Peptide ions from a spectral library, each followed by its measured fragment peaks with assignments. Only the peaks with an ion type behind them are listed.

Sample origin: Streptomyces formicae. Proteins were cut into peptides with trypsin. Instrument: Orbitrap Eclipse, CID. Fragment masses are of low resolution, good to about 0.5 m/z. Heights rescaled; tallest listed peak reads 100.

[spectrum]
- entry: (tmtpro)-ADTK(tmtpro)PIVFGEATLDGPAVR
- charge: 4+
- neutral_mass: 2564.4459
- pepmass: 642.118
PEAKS
442.25 [20.5] [y4],
499.31 [56.2] [y5],
500.31 [11.8] [y5 M+1],
512.79 [49.4] [b4²⁺],
614.28 [100.0] [y6],
617.91 [27.6] [b6²⁺],
667.51 [99.9] [b7²⁺],
727.45 [17.3] [y7],
740.98 [31.9] [b8²⁺],
769.42 [16.9] [b9²⁺],
828.47 [16.1] [y8],
833.89 [13.8] [b10²⁺],
869.52 [12.4] [b11²⁺]
Estimated probability: 99%